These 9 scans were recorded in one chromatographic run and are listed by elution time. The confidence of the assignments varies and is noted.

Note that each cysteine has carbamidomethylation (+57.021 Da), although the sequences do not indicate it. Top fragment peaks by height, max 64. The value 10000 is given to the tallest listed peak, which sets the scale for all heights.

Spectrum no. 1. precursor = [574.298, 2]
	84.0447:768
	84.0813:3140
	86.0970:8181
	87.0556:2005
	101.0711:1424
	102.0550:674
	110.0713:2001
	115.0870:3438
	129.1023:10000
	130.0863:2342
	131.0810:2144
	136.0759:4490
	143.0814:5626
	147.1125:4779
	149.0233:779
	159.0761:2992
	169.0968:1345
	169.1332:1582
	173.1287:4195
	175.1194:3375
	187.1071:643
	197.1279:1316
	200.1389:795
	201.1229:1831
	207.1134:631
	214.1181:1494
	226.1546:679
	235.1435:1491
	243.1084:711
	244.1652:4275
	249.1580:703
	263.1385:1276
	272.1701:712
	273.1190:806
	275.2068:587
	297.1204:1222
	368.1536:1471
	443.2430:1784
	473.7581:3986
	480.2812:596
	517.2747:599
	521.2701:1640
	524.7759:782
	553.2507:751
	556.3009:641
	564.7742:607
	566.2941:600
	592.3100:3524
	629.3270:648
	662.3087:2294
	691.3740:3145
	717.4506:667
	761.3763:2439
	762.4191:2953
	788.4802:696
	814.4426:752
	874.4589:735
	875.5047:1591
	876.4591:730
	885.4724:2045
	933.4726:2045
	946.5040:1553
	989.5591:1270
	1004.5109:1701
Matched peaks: 84.08 -> imm(K-NH3); 87.06 -> imm(N); 115.09 -> a2; 129.10 -> y1-H2O; 130.09 -> y1-NH3; 136.08 -> imm(Y); 143.08 -> b2; 147.11 -> y1; 214.12 -> b3; 226.15 -> y2-H2O; 243.11 -> AGN internal; 244.17 -> y2; 368.15 -> b5-NH3; 521.27 -> y5; 592.31 -> y6; 691.37 -> y7; 762.42 -> y8; 876.46 -> y9; 933.47 -> y10; 1004.51 -> y11
Best candidate: AAAGNAVAGGYPK isolated at M+1, 0.99
Mods: none | Cleavages seen: 9 of 12

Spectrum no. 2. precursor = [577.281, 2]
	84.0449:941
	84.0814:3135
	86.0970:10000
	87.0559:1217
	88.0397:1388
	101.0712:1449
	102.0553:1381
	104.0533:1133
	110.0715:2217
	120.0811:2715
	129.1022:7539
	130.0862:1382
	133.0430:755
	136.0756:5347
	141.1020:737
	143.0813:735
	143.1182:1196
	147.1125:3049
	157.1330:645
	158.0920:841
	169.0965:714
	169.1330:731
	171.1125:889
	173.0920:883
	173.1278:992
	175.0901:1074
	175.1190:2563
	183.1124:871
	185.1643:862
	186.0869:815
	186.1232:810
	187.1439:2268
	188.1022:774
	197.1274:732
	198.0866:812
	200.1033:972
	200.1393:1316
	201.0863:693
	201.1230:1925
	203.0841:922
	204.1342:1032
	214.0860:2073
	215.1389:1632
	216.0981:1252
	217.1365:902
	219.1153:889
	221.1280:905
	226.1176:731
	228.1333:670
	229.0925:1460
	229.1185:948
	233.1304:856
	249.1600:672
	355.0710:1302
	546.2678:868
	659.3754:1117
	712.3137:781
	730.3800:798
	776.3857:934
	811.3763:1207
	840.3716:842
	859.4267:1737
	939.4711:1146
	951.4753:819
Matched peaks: 84.04 -> imm(E-H2O); 84.08 -> imm(K-NH3); 86.10 -> imm(L/I); 87.06 -> a1; 88.04 -> imm(D); 102.06 -> imm(E); 129.10 -> y1-H2O; 130.09 -> y1-NH3; 136.08 -> imm(Y); 147.11 -> y1; 186.12 -> y2-H2O; 204.13 -> y2; 229.09 -> b2; 811.38 -> y7
Best candidate: NNIDESYLGK isolated at M+1, 0.65

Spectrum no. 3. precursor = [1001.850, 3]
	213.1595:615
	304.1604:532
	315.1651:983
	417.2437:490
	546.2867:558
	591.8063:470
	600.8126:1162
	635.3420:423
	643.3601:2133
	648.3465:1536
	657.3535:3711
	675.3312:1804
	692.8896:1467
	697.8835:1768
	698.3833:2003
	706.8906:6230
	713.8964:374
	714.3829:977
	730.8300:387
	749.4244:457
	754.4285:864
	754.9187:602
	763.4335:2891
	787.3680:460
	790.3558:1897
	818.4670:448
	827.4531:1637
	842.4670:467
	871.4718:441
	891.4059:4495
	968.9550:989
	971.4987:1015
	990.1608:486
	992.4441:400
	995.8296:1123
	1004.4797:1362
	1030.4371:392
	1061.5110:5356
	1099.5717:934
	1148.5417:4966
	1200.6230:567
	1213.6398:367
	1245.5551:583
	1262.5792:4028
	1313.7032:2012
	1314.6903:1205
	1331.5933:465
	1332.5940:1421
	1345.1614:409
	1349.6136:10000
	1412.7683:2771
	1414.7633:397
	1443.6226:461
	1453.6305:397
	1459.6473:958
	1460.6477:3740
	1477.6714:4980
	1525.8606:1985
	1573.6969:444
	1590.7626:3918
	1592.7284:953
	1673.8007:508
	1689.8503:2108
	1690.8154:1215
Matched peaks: 213.16 -> IV internal; 304.16 -> y2; 315.17 -> b3; 417.24 -> y3; 546.29 -> y4; 591.81 -> b11-H2O^2+; 600.81 -> b11^2+; 648.35 -> b12-H2O^2+; 657.35 -> b12^2+; 675.33 -> y5; 697.88 -> b13-H2O^2+; 698.38 -> b13-NH3^2+; 706.89 -> b13^2+; 714.38 -> b7; 730.83 -> y13-NH3^2+; 754.43 -> b14-H2O^2+; 754.92 -> b14-NH3^2+; 763.43 -> b14^2+; 787.37 -> y14-NH3^2+; 790.36 -> y6; 818.47 -> b15-H2O^2+; 827.45 -> b15^2+; 842.47 -> b8; 891.41 -> y7; 971.50 -> b9; 995.83 -> parent-NH3^3+; 1004.48 -> y8; 1061.51 -> y9; 1099.57 -> b10; 1148.54 -> y10; 1200.62 -> b11; 1245.56 -> y11-NH3; 1262.58 -> y11; 1313.70 -> b12; 1331.59 -> y12-H2O; 1332.59 -> y12-NH3; 1349.61 -> y12; 1412.77 -> b13; 1459.65 -> y13-H2O; 1460.65 -> y13-NH3; 1477.67 -> y13; 1525.86 -> b14; 1590.76 -> y14; 1689.85 -> y15
Best candidate: AKDLGTQKEQTIVIQSNSGLTDEEIER isolated at M+1, 0.99
Mods: none | Cleavages seen: 20 of 26

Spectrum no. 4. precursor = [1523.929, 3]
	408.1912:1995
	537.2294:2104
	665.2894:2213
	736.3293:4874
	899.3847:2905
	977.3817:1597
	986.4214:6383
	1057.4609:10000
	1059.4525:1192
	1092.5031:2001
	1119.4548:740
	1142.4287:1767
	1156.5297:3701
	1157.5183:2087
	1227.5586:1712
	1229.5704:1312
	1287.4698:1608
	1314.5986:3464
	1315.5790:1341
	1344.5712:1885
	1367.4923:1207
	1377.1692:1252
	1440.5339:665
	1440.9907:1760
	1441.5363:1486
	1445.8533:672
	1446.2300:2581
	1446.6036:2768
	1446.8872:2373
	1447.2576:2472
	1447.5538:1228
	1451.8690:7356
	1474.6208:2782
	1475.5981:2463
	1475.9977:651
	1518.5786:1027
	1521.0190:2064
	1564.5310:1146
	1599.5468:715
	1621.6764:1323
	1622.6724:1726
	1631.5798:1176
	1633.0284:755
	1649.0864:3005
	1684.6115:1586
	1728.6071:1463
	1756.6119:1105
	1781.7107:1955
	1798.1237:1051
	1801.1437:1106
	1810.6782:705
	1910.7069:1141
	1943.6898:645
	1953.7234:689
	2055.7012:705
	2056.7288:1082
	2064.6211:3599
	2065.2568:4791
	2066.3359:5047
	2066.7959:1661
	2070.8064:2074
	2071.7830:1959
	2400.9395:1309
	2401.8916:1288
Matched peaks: 408.19 -> y3; 537.23 -> y4; 665.29 -> y5; 736.33 -> y6; 899.38 -> y7; 986.42 -> y8; 1057.46 -> y9; 1156.53 -> y10; 1227.56 -> y11; 1314.60 -> y12; 1474.62 -> y13; 1621.68 -> y14; 1622.67 -> y14 M+1; 1631.58 -> y28^2+; 1781.71 -> y15; 2070.81 -> y17; 2071.78 -> b36-H2O^2+; 2400.94 -> y21
Best candidate: VDPKPFYEACVHDSCSCDTGGDCECFCSAVASYAQECTK isolated at M+2, 0.90
Mods: only the fixed ones | Cleavages seen: 16 of 38 | Protein: Mucin-2 (MUC2, Q02817)

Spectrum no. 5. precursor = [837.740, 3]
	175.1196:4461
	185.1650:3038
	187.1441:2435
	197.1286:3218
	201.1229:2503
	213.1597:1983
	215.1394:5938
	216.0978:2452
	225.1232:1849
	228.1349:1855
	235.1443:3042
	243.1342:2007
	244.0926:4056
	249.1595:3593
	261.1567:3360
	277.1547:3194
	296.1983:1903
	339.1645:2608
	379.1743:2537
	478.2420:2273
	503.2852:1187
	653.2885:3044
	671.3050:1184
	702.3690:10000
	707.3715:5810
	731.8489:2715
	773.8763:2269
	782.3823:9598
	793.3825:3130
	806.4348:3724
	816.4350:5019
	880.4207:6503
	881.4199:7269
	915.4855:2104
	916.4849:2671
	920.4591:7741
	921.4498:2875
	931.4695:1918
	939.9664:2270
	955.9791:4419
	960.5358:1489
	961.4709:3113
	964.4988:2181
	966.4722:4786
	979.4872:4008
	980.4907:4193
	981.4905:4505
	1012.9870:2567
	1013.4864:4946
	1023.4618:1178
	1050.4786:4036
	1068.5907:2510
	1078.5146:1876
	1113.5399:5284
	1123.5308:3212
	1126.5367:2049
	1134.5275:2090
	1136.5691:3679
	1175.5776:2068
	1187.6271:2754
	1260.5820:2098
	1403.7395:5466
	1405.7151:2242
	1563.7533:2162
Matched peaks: 215.14 -> a2; 225.12 -> b2-H2O; 228.13 -> GLG internal; 243.13 -> b2; 244.09 -> GDA internal; 339.16 -> b3-H2O; 653.29 -> b6-H2O; 671.31 -> b6; 702.37 -> y14^2+; 773.88 -> y15-NH3^2+; 782.38 -> y15^2+; 920.46 -> y17^2+; 955.98 -> y18^2+; 1012.99 -> y19^2+; 1013.49 -> y19^2+ M+1; 1123.53 -> b21-NH3^2+; 1134.53 -> y21^2+; 1136.57 -> y11; 1403.74 -> y14; 1563.75 -> y15
Best candidate: ELNENAYICPGLGDAGDRIFGTK isolated at M+1, 0.90
Mods: only the fixed ones | Cleavages seen: 7 of 22

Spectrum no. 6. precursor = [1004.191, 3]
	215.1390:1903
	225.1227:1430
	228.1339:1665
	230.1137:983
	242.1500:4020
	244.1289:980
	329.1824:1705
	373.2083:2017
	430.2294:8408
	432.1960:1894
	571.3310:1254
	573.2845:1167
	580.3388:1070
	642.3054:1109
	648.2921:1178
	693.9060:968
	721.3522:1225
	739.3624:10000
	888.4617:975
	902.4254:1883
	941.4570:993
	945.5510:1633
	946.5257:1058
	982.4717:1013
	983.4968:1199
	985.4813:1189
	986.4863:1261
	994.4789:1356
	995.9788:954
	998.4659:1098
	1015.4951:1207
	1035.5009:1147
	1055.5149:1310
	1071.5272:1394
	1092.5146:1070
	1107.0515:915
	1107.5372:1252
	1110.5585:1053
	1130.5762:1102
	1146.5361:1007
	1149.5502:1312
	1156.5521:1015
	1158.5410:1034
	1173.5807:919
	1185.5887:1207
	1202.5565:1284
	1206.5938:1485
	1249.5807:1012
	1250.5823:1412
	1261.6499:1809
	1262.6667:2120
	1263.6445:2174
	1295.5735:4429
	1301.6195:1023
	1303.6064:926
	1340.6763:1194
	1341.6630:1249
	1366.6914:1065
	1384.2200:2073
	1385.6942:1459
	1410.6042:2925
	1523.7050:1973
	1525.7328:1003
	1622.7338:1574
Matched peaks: 329.18 -> TQV internal; 373.21 -> y3; 571.33 -> b11-H2O^2+; 573.28 -> y5; 580.34 -> b11^2+; 648.29 -> y11^2+; 693.91 -> b13^2+; 902.43 -> y8-H2O; 945.55 -> b9; 1295.57 -> y11; 1410.60 -> y12; 1523.71 -> y13; 1622.73 -> y14
Best candidate: GIYKPVSTVLTQVVIDPYDEAFAEPEK isolated at M+2, 0.90
Mods: none | Cleavages seen: 8 of 26

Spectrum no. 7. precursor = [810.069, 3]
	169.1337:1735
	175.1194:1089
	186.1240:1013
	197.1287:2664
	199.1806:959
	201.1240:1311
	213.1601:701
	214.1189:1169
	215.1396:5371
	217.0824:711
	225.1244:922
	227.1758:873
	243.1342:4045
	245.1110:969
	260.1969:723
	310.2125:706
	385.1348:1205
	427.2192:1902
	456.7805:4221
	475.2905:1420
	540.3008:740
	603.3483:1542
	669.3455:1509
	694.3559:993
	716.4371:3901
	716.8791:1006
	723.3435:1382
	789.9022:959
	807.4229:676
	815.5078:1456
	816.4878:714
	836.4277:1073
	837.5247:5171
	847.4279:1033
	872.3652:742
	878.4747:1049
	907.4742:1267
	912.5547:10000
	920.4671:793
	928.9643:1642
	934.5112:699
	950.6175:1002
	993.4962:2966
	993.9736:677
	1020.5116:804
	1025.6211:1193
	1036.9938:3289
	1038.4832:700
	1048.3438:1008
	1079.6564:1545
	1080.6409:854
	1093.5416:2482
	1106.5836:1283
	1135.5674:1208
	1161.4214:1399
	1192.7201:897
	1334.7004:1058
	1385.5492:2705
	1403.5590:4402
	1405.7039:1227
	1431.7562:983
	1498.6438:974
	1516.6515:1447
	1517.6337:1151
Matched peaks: 169.13 -> PV-CO internal; 197.13 -> PV internal; 199.18 -> LL-CO internal; 201.12 -> y4-NH3^2+; 213.16 -> VI internal; 215.14 -> a2; 217.08 -> SE internal; 225.12 -> b2-H2O; 227.18 -> LL internal; 243.13 -> b2; 260.20 -> y2; 310.21 -> IPV internal; 456.78 -> y9^2+; 475.29 -> y5; 603.35 -> y6; 716.44 -> y7; 789.90 -> y15^2+; 815.51 -> y8; 847.43 -> y16^2+; 912.55 -> y9; 928.96 -> y17^2+; 993.50 -> y18^2+; 1025.62 -> y10; 1036.99 -> y19^2+; 1093.54 -> y20^2+; 1334.70 -> y13; 1385.55 -> b12-H2O; 1403.56 -> b12; 1431.76 -> y14; 1498.64 -> b13-H2O; 1516.65 -> b13
Best candidate: ELLSEYDFPGDDIPVIQGSALK and a sodium ion in place of a proton (+21.982 Da), position not fixed by the fragments, 0.90

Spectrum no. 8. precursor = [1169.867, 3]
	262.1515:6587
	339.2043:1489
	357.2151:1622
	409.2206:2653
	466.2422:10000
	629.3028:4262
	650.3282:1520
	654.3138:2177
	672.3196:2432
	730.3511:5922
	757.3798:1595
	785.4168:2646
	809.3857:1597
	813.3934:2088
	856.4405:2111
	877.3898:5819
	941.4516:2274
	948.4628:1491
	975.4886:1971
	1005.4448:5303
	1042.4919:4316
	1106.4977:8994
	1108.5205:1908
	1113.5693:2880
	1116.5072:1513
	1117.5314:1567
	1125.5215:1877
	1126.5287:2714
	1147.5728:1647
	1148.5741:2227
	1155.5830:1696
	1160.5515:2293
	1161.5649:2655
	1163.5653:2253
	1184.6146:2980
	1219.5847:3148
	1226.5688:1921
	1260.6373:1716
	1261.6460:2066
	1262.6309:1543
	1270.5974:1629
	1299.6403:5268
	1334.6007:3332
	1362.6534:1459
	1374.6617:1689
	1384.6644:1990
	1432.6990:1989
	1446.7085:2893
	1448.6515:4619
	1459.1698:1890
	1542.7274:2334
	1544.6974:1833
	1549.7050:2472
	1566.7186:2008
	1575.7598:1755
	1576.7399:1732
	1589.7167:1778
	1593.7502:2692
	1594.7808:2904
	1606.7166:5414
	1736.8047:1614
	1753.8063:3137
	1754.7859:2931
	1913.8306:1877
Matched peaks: 262.15 -> y2; 339.20 -> b4-H2O; 357.22 -> b4; 409.22 -> y3; 466.24 -> y4; 629.30 -> y5; 650.33 -> b13^2+; 654.31 -> b7-H2O; 672.32 -> b7; 730.35 -> y6; 785.42 -> b8; 813.39 -> y7-CH4SO; 856.44 -> b9; 877.39 -> y7; 941.45 -> y8-CH4SO; 1005.44 -> y8; 1042.49 -> y9-CH4SO; 1106.50 -> y9; 1113.57 -> b11; 1155.58 -> y10-CH4SO; 1184.61 -> b12; 1219.58 -> y10; 1299.64 -> b13; 1334.60 -> y11; 1446.71 -> b14; 1448.65 -> y12; 1542.73 -> y14-CH4SO; 1549.71 -> y13; 1575.76 -> b15-H2O; 1576.74 -> b15-NH3; 1589.72 -> y14-NH3; 1606.72 -> y14; 1736.80 -> b16-NH3; 1753.81 -> b16; 1913.83 -> y16
Best candidate: AALTADEIAKEADFFCFGTNDLTQM[+15.9949]TYGFSR isolated at M+1, 0.99
Mods: oxidation on M25 | Cleavages seen: 23 of 30

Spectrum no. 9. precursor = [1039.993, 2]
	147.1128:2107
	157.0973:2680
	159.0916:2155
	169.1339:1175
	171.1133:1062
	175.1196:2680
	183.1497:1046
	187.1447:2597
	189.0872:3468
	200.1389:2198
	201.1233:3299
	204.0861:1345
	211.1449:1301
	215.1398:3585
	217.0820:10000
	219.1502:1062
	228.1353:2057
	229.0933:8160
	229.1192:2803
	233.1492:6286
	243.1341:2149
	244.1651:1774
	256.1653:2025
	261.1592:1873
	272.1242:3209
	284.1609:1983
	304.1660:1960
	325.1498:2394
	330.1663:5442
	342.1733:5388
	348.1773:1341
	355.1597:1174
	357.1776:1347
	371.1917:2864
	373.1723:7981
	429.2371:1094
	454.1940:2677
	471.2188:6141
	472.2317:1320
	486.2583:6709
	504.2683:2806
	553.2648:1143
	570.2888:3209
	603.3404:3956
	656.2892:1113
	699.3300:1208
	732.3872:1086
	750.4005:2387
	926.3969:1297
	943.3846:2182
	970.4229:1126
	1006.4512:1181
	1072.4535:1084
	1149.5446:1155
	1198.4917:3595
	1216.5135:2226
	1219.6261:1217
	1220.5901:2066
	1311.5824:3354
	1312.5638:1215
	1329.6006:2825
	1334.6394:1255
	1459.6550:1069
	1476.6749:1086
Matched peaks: 157.10 -> VG internal; 189.09 -> DT-CO internal; 200.14 -> NL-CO internal; 201.12 -> SL internal; 215.14 -> y2-H2O; 217.08 -> DT internal; 228.14 -> NL internal; 229.09 -> b2; 229.12 -> EV internal; 233.15 -> y2; 243.13 -> LE internal; 256.17 -> VGV internal; 261.16 -> LF internal; 272.12 -> GVD internal; 304.17 -> FVG internal; 325.15 -> b3-NH3; 330.17 -> y3-H2O; 342.17 -> b3; 348.18 -> y3; 357.18 -> NLE internal; 371.19 -> VGVD internal; 373.17 -> GVDT internal; 429.24 -> y4-H2O; 454.19 -> b4-NH3; 471.22 -> b4; 486.26 -> y5-H2O; 504.27 -> y5; 553.26 -> b5-NH3; 570.29 -> b5; 603.34 -> y6; 699.33 -> b6; 732.39 -> y7-H2O; 750.40 -> y7; 943.38 -> b8; 1072.45 -> b9; 1198.49 -> b11-H2O; 1216.51 -> b11; 1311.58 -> b12-H2O; 1312.56 -> b12-NH3; 1329.60 -> b12; 1476.67 -> b13
Best candidate: NNLEVEDEEGSLFVGVDTI, 0.99
Mods: none | Cleavages seen: 13 of 18 | Protein: Chymotrypsin-C (CTRC, Q99895)

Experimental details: Digestion protease: trypsin.